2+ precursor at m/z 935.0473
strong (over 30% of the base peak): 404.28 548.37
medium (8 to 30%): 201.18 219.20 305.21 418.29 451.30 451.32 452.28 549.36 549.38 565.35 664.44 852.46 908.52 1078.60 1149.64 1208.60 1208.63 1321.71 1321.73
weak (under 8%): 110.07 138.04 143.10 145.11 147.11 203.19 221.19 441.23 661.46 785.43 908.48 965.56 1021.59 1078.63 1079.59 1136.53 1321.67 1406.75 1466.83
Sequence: [+304.2054]-VWFDLNEIPK[+304.2054], 99%
PTMs: an iTRAQ 8-plex tag on the N-terminus and an iTRAQ 8-plex tag on K10 | Formula: C75[13C]14H137N19[15N]2O22 | Monoisotopic mass: 1868.0657 Da | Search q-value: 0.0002
Explained peaks: 548.37: y2, 404.28: b1, 305.21: intact tag, 451.32: y1, 1208.63: b7, 852.46: b4, 1321.71: b8, 661.46: y3, 1079.59: b6, 965.56: b5

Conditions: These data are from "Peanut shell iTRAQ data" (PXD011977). Organism: Arachis hypogaea. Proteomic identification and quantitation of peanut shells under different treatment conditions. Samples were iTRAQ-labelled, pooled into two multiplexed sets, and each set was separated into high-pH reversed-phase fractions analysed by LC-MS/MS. Conditions of this sample: run type: fraction series; material: shell; extract: high-pH reversed-phase peptide fraction; itraq channels: mixed treatment conditions. The peptides result from digestion with trypsin. The data come from TripleTOF 5600.